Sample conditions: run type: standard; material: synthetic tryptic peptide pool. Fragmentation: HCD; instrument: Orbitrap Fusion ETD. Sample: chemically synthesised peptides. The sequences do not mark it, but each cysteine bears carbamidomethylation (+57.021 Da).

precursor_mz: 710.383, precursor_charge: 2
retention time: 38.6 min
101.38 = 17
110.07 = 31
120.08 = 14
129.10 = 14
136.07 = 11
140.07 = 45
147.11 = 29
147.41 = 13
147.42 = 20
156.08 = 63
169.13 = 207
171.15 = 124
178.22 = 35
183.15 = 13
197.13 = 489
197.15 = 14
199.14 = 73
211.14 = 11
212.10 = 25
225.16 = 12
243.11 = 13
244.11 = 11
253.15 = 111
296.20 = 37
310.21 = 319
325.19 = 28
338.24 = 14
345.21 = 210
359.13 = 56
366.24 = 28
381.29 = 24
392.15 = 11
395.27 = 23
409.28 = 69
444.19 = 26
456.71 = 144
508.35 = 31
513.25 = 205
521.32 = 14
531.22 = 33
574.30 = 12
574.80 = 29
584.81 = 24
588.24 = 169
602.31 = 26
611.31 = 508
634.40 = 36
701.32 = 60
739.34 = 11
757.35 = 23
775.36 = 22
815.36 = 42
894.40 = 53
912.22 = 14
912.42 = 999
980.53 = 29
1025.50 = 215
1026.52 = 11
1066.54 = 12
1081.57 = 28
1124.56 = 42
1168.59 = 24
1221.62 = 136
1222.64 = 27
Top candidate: VVPVLPNIGSGGSSH, probability 99%
Monoisotopic mass: 1418.7518 Da
Intensity explained: 82%
Backbone bonds with an ion: 11 of 14
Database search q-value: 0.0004
Measured neutral mass: 1418.751 Da
Peak labels:
110.07 → imm. H
156.08 → y1+
169.13 → internal-VP-CO
171.15 → a2+
183.15 → internal-LP-CO
197.13 → internal-VP
199.14 → b2+
211.14 → internal-LP
212.10 → internal-PN
243.11 → y2+
296.20 → b3+
310.21 → internal-PVL
325.19 → internal-LPN
395.27 → b4+
409.28 → internal-VPVL
444.19 → y5+
456.71 → y10++
508.35 → b5+
513.25 → y11++
521.32 → internal-PVLPN
531.22 → y6+
588.24 → y7+
602.31 → y13-H2O++
611.31 → y13++
634.40 → internal-PVLPNI
701.32 → y8+
815.36 → y9+
894.40 → y10-H2O+
912.42 → y10+
1025.50 → y11+
1124.56 → y12+
1221.62 → y13+
1222.64 → y13+ M+1